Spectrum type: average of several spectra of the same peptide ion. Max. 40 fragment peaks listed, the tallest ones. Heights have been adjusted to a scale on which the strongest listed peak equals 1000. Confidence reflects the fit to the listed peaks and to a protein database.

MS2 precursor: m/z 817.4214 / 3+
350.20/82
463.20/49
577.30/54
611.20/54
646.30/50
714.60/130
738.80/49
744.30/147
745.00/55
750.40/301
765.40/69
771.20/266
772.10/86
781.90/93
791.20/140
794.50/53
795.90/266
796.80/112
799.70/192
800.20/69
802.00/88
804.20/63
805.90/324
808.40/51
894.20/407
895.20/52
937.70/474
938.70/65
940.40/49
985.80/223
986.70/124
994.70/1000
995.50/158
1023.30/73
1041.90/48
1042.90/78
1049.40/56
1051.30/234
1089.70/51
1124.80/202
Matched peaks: 714.60 -> y12++, 771.20 -> y13++, 894.20 -> y15++, 937.70 -> y16++, 994.70 -> y17++, 1124.80 -> y19++, 350.20 -> b3, 463.20 -> b4, 1023.30 -> b9, 1041.90 -> y18-H2O++, 985.80 -> y17-NH3++ or y17-H2O++, 1051.30 -> y9 or y18++
Assignment: SDFLNSFVLM[+15.9949]QTVSNIVNLHR
Assignment confidence: probable, 90%
Other candidates: none found
Modified residues: oxidation on M10 | Chemical formula: C108H172N30O33S | Calculated mass: 2449.2424 Da | Matched intensity: 52% | Protein match: Transcription initiation factor TFIID subunit 4 (taf4, Q9P7S4)

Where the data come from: Taxon: Schizosaccharomyces pombe. Fragmentation method: CID. Fragment masses are of low resolution, good to about 0.5 m/z.